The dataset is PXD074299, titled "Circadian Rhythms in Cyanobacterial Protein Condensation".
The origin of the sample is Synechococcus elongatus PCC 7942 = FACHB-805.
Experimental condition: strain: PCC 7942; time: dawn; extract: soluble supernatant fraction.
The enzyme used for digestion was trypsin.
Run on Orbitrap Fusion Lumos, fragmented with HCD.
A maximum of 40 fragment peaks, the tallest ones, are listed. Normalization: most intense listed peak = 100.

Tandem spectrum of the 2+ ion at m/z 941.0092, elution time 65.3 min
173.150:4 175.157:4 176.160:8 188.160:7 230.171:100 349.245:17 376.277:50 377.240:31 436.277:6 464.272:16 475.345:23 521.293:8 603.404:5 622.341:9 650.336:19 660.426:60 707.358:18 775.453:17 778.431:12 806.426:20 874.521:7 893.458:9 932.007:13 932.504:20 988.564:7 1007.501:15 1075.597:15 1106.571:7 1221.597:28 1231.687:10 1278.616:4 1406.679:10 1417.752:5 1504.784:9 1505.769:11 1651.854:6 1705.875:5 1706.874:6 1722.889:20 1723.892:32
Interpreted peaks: {"y1 +K(+229.16)": 376.28, "y2 +V": 475.35, "y3 +Q": 603.40, "y4 +G": 660.43, "y5 +D": 775.45, "y6 +V": 874.52, "y7 +N": 988.56, "y8 +S": 1075.60, "y10 +GV": 1231.69, "y12 +GE": 1417.75, "y13 +S": 1504.78, "b1 +(+229.16)-F": 377.24, "b2 +S": 464.27, "b3 +G": 521.29, "b4 +E": 650.34, "b5 +G": 707.36, "b6 +V": 806.43, "b7 +S": 893.46, "b8 +N": 1007.50, "b9 +V": 1106.57, "b10 +D": 1221.60, "b11 +G": 1278.62, "b12 +Q": 1406.68, "a1": 349.25, "a2": 436.28, "a4": 622.34, "a6": 778.43, "prec-H2O++": 932.01, "prec-NH3++": 932.50, "cleaved tag": 230.17, "y13 13C": 1505.77}
Peptide: (+229.16)-FSGEGVSNVDGQVK(+229.16) [very strong]
PTMs: a TMT 6/10/11-plex tag on the N-terminus and a TMT 6/10/11-plex tag on K14
Elemental formula: C76[13C]8H135N19[15N]2O27
Calculated monoisotopic mass: 1880.0045 Da
Explained intensity: 86%
From protein: DUF1517 domain-containing protein (Synpcc7942_1059, Q31PD0)
Protein's organism: Synechococcus elongatus
Neutral mass: 1880.004 Da